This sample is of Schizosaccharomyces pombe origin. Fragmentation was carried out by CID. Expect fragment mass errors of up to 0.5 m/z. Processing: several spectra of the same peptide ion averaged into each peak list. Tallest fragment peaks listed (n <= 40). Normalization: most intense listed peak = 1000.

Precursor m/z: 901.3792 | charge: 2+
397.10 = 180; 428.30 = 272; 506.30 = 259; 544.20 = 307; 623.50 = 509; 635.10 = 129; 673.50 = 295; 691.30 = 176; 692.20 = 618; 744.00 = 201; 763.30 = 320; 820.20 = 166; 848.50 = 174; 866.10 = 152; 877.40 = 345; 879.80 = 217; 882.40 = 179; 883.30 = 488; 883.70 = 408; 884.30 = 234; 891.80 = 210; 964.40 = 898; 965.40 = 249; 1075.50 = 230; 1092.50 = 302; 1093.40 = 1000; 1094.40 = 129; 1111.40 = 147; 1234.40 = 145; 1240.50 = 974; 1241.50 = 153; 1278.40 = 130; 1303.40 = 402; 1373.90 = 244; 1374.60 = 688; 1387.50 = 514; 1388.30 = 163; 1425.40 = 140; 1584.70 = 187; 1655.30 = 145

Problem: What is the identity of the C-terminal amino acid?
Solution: R = arginine.

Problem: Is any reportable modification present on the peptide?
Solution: No, there is none to report.

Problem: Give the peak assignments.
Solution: y4 506.30; y5 +E 635.10; y6 +G 692.20; y7 +A 763.30; y8 +N 877.40; y9 +S 964.40; y10 +E 1093.40; y11 +F 1240.50; y12 +F 1387.50; y13++ +V 744.00; y10-H2O 1075.50; b4-H2O 397.10; b5-H2O 544.20; b6-H2O 691.30; b7-H2O 820.20; b10-H2O 1092.50; y9 iso1 965.40; y10 iso1 1094.40; y11 iso1 1241.50; y12 iso1 1388.30

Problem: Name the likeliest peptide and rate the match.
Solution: EGEVFFESNAGEESDR [99%]

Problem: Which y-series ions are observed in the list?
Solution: y4, y5, y6, y7, y8, y9, y10, y11, y12 and y13.